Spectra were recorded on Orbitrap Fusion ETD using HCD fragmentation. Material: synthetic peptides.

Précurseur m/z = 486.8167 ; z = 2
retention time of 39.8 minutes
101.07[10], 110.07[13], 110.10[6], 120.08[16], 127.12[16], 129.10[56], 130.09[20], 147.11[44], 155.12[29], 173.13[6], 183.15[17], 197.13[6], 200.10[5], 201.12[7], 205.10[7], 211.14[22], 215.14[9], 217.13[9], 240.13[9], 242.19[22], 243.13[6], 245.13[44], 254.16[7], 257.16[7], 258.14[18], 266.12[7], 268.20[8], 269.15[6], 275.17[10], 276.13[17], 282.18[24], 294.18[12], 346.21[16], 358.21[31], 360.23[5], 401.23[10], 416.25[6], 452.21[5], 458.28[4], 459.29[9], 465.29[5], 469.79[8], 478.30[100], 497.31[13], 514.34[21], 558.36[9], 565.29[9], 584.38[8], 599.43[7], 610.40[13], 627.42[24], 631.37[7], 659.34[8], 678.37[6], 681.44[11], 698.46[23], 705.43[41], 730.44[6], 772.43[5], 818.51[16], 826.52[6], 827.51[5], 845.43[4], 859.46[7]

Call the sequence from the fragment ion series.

In neutral form, the 2+ precursor at m/z 486.8167 has a mass of 971.619 Da.

Beginning at water plus a proton (19.018), read the y ions from the C-terminus:
y1 147.11: +128.09 = K
y2 275.17: +128.06 = Q
y3 346.21: +71.04 = A
y4 459.29: +113.08 = L/I
y5 558.36: +99.07 = V
y6 705.43: +147.07 = F
y7 818.51: +113.08 = L/I
Subtract the last y ion from the whole peptide (MH+): 154.12 = K with the terminal +26.02

The b ions, taken from the N-terminus, build up from a proton (1.007):
b1 155.12: +154.11 = K with the terminal +26.02
b2 268.20: +113.08 = L/I
b4 514.34: +246.14 = a gap that could be F + V
b5 627.42: +113.08 = L/I
b6 698.46: +71.04 = A
b7 826.52: +128.06 = Q
Last b ion to MH+ minus water: 128.10 = K

The matched peptide reads (+26.02)-KLFVIAQK and has a calculated mass of 971.617 Da. These steps cannot tell L from I.

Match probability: 90%
What each peak is:
m/z 147.11: y1
m/z 275.17: y2
m/z 346.21: y3
m/z 459.29: y4
m/z 558.36: y5
m/z 705.43: y6
m/z 818.51: y7
m/z 155.12: b1
m/z 268.20: b2
m/z 514.34: b4
m/z 627.42: b5
m/z 698.46: b6
m/z 826.52: b7
m/z 129.10: y1-H2O
m/z 130.09: y1-NH3
m/z 257.16: y2-H2O
m/z 258.14: y2-NH3
m/z 497.31: b4-NH3
m/z 610.40: b5-NH3
m/z 681.44: b6-NH3
m/z 127.12: a1
m/z 599.43: a5
m/z 478.30: precursor-NH3++
m/z 200.10: int. AQ
m/z 360.23: int. LFV
m/z 101.07: immonium Q
m/z 120.08: immonium F